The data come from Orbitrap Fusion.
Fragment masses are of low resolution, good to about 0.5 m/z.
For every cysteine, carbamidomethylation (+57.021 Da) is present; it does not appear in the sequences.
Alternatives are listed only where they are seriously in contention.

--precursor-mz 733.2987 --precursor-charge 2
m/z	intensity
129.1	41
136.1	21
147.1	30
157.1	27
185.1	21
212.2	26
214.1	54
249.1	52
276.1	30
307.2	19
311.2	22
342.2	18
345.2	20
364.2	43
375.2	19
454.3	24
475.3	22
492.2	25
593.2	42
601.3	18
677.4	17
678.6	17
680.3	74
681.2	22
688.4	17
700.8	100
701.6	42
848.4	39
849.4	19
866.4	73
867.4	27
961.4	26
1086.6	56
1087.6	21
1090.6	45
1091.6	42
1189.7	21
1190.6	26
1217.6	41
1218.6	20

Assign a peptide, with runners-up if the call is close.
TM[+15.9949]MGYWSTQGCK
Estimated confidence: 98%

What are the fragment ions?
  129.1 y_1-H2O
  136.1 immonium Y
  147.1 y_1
  249.1 b_2
  307.2 y_2
  364.2 y_3
  475.3 y_4-NH3
  492.2 y_4
  593.2 y_5
  680.3 y_6
  681.2 y_6 iso1
  866.4 y_7
  867.4 y_7 iso1
  1086.6 y_9
  1087.6 y_9 iso1
  1217.6 y_10
  1218.6 y_10 iso1

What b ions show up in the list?
b2.

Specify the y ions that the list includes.
y1, y2, y3, y4, y5, y6, y7, y9 and y10.

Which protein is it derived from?
Adhesion G protein-coupled receptor L2 (ADGRL2, O95490), residues 797 to 808.